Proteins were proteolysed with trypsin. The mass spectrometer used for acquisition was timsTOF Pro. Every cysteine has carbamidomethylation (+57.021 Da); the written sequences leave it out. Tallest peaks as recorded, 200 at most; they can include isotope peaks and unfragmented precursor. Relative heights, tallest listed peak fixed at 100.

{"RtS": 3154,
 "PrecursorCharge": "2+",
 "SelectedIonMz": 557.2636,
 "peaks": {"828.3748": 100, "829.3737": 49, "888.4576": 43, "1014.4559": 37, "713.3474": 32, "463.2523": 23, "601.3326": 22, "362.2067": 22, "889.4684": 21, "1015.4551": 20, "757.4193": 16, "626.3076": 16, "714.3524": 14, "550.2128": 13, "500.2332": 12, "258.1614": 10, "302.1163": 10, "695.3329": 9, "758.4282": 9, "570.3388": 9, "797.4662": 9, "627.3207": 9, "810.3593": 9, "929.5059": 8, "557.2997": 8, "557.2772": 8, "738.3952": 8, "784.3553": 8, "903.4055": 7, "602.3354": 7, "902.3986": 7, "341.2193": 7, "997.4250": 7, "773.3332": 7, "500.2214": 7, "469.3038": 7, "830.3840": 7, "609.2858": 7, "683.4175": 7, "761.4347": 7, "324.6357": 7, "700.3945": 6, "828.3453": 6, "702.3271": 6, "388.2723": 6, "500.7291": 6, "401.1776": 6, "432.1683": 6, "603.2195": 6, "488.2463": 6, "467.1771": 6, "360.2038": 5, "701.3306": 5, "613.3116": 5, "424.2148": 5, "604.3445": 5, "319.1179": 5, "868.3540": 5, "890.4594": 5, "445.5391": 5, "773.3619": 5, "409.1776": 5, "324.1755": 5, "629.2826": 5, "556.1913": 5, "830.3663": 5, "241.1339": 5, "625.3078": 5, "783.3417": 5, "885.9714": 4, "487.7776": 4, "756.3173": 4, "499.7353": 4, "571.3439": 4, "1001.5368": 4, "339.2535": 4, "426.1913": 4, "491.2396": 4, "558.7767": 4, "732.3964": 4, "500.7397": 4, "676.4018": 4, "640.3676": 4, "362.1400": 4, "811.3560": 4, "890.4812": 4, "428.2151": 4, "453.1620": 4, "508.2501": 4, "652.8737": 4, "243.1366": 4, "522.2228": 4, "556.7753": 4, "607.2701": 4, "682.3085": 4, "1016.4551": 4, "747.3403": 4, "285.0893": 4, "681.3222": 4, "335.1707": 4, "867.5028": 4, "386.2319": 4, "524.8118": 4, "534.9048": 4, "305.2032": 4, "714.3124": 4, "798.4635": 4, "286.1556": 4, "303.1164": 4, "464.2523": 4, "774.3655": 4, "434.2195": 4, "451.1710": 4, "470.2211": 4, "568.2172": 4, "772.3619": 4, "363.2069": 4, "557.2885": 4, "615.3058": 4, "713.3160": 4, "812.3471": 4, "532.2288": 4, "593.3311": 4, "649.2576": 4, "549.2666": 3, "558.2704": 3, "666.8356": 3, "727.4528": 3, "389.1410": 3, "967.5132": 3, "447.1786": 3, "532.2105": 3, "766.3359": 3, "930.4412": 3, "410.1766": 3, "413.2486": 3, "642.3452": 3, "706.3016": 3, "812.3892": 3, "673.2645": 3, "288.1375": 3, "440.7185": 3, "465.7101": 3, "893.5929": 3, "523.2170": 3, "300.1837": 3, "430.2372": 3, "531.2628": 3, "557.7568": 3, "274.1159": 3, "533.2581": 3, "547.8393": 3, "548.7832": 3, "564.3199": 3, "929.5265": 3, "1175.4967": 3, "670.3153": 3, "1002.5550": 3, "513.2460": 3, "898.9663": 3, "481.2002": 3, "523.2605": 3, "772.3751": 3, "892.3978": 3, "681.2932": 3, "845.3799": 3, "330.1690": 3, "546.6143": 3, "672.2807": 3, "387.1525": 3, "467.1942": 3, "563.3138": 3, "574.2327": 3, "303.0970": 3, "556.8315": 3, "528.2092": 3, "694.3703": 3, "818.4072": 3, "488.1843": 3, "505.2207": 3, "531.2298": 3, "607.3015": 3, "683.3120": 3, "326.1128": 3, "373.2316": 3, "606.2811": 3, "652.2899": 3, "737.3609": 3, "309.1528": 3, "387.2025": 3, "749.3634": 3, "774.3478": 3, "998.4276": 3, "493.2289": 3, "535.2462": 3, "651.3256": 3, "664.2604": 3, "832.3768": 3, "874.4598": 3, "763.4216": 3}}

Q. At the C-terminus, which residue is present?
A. K, that is, lysine.

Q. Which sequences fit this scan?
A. VWDSYTTNK [0.99]

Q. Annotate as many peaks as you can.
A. [(362.2067, "y3+"), (463.2523, "y4+"), (713.3474, "y6+"), (828.3748, "y7+"), (1014.4559, "y8+"), (286.1556, "b2+"), (609.2858, "y5-NH3+"), (695.3329, "y6-H2O+"), (810.3593, "y7-H2O+"), (997.4250, "y8-NH3+"), (258.1614, "a2+"), (467.1771, "internal DSYT"), (363.2069, "y3+ 13C"), (464.2523, "y4+ 13C"), (714.3524, "y6+ 13C"), (811.3560, "y7-H2O+ 13C"), (829.3737, "y7+ 13C"), (830.3840, "y7+ 13C2"), (998.4276, "y8-NH3+ 13C"), (1015.4551, "y8+ 13C"), (1016.4551, "y8+ 13C2")]

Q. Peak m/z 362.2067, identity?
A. The peak at m/z 362.2067 comes from y3+, that is, the last 3 residues (TNK), charge 1+.

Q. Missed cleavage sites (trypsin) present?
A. No site was missed.

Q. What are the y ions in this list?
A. y3, y4, y6, y7 and y8.